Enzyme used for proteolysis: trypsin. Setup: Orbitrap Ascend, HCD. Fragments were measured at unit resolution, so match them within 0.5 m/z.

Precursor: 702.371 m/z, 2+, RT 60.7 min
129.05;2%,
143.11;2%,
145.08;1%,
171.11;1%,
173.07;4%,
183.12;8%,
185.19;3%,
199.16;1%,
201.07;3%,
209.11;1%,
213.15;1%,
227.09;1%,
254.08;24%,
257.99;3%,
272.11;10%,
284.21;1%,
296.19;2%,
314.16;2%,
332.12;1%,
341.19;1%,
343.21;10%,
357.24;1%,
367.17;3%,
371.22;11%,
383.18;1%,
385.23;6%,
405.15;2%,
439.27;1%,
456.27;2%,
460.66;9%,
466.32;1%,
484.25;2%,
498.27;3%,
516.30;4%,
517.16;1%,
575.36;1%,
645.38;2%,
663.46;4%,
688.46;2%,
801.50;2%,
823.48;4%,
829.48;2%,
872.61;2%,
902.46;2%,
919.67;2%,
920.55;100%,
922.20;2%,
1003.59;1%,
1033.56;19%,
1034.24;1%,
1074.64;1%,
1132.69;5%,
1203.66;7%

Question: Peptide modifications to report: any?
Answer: Yes - carbamidomethylation on C7 and a heavy SILAC label on R12.

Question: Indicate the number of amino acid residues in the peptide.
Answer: 12 residues long.

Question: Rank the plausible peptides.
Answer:
- VTAVIPC(+57.02)FPYAR(+10.01) (99%)

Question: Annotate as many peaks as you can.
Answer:
920.55	y7
254.08	b3-H2O
1033.56	y8
371.22	b4
343.21	a4
272.11	b3
460.66	y7++
183.12	b2-H2O
1203.66	y10
1132.69	y9
663.46	y5
173.07	a2
823.48	y6
516.30	y4
185.19	y1
201.07	b2
498.27	y4-H2O
902.46	y7-H2O
517.16	y4 isotope

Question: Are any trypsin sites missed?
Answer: The peptide contains none.

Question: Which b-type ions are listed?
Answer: b2, b3 and b4.

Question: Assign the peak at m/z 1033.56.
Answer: m/z 1033.56: y8, the last 8 residues (IPCFPYAR), charge 1+.